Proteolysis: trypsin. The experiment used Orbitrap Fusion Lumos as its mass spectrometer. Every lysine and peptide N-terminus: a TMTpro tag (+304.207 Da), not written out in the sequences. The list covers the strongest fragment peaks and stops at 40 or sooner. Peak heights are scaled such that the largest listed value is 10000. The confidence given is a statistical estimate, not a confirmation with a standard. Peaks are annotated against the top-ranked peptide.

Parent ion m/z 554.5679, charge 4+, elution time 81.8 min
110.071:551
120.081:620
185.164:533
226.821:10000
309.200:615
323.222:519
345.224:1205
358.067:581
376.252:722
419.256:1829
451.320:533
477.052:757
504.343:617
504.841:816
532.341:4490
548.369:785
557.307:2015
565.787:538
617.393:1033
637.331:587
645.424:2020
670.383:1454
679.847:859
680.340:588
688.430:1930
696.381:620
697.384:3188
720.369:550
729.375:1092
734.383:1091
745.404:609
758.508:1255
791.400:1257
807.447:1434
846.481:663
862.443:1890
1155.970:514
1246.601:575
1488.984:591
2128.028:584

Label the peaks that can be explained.
345.22 y(3) +VAR, 557.31 y(5) +PD, 670.38 y(6) +L, 807.45 y(7) +H, 565.79 y(10)^2 +EGH, 679.85 y(12)^2 +LD, 729.38 y(13)^2 +V, 419.26 b(1) +N, 532.34 b(2) +L, 645.42 b(3) +L, 758.51 b(4) +L, 720.37 y(13)-H2O^2, 504.34 a(2), 110.07 immonium H

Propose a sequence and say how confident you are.
NLLLVLDEGHHLPDVAR (99%)

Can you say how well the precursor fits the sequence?
The calculated m/z comes out at 554.5684, for an error of -0.9 ppm.

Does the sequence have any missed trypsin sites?
Count: 0.